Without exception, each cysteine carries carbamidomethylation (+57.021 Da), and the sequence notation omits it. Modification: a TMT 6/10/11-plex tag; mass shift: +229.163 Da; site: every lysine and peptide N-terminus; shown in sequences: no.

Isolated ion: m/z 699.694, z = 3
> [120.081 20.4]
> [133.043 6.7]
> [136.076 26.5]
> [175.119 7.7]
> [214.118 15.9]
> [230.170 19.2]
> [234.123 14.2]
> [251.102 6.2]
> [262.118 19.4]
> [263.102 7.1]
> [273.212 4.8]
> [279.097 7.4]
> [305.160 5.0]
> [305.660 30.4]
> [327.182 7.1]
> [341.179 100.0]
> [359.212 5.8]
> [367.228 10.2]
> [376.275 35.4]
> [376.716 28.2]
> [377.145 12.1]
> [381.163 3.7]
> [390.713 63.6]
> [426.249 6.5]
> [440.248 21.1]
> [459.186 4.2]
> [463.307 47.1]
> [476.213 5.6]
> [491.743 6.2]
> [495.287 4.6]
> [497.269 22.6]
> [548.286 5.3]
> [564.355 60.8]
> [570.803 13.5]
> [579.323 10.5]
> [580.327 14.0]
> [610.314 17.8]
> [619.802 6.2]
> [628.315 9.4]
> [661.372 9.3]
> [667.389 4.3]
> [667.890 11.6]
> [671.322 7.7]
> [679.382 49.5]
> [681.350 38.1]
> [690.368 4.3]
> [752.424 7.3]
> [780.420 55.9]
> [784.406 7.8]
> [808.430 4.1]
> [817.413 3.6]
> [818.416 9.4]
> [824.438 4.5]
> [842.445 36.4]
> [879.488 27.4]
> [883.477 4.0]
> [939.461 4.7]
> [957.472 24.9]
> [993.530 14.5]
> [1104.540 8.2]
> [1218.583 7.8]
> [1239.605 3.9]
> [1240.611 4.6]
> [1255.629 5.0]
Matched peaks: 376.275 y1, 463.307 y2, 564.355 y3, 679.382 y4, 842.445 y5, 957.472 y6, 1104.540 y7, 1218.583 y8, 367.228 b1, 495.287 b2, 610.314 b3, 305.660 b3(2+), 681.350 b4, 341.179 b4(2+), 780.420 b5, 390.713 b5(2+), 879.488 b6, 440.248 b6(2+), 993.530 b7, 497.269 b7(2+), 570.803 b8(2+), 1255.629 b9, 628.315 b9(2+), 661.372 y4-18, 824.438 y5-18, 939.461 y6-18, 619.802 b9-17(2+), 752.424 a5, 214.118 int VN, 234.123 int NF-28, 251.102 int DY-28, 262.118 int NF, 263.102 int FD, 279.097 int DY, 377.145 int NFD, 476.213 int VNFD, 120.081 imm(F), 136.076 imm(Y), 230.170 whole tag
Match: HQDAVVNFDYDTSK
P(correct): 99%
Alternatives: n/a
Chemical formula: C87[13C]8H143N21[15N]2O30 | Monoisotopic mass: 2096.0580 Da | Explained intensity: 83% | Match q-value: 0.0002 | Precursor neutral mass: 2096.060 Da

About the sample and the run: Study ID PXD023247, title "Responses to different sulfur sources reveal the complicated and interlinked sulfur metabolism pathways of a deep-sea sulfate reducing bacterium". The sample under study is from Oceanidesulfovibrio marinus. Sample conditions: run type: fraction series; strain: CS1; material: cells. enzyme=trypsin. Instrument used: Q Exactive Plus. Fragmentation used: HCD.